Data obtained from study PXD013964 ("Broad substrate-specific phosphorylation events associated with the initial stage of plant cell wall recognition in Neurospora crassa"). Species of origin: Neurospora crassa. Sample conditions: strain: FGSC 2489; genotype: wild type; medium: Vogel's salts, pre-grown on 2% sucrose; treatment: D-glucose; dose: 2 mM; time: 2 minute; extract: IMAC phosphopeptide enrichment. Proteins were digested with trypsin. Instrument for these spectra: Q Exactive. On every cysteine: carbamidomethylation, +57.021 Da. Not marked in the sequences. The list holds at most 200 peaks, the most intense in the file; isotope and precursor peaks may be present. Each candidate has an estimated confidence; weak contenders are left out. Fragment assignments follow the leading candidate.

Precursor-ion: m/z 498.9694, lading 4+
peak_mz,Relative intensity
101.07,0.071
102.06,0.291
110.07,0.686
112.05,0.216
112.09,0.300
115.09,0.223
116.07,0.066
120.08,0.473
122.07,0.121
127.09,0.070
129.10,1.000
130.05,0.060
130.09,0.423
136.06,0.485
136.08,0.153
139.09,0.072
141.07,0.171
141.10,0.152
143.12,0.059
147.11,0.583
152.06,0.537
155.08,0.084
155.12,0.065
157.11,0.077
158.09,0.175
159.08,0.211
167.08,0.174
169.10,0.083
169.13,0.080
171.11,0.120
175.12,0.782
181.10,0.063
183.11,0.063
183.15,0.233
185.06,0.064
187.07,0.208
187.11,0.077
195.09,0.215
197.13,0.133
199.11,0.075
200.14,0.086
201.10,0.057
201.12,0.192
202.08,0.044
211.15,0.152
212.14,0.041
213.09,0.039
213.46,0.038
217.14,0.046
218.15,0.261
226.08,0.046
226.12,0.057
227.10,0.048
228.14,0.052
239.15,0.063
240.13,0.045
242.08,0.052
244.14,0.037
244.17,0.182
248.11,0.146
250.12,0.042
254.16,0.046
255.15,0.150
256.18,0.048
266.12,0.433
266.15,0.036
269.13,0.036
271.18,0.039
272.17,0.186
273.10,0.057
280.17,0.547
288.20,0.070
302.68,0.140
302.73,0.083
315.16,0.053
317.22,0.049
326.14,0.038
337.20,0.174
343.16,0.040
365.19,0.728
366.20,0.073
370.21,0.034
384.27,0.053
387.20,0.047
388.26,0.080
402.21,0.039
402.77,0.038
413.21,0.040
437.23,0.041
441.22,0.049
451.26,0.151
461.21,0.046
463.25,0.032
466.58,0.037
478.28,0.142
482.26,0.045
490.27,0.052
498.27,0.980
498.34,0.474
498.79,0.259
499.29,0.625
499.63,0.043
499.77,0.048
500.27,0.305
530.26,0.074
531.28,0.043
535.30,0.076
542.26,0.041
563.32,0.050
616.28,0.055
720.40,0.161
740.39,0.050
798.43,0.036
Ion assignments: {"102.06": "immonium E", "110.07": "immonium H", "129.10": "y1-H2O", "130.09": "y1-NH3", "147.11": "y1", "195.09": "b2", "200.14": "y2-H2O", "201.12": "y2-NH3", "218.15": "y2", "228.14": "int(GAV)", "248.11": "b3-H2O", "266.12": "b3", "315.16": "int(DKA)", "317.22": "y3", "337.20": "a4", "365.19": "b4", "366.20": "b4 isotope", "388.26": "y4", "478.28": "b5", "530.26": "y10-H3PO4²⁺", "535.30": "b6", "616.28": "y12-H3PO4²⁺"}
Assignment: HGAVLGEGDS(+79.97)DDEDKAVAK (almost certain)
PTMs: phosphorylation on S10
Elemental formula: C78H126N23O36P
Precursor mass error: +0.6 ppm
Explained intensity: 32%
Bond coverage: 9 of 18
Source protein: Sas10/Utp3 family protein (NCU00301, Q7RZR3)
Position in protein: 486-504
Organism: Neurospora crassa
Order taken from the database: H1-G2, E7-K15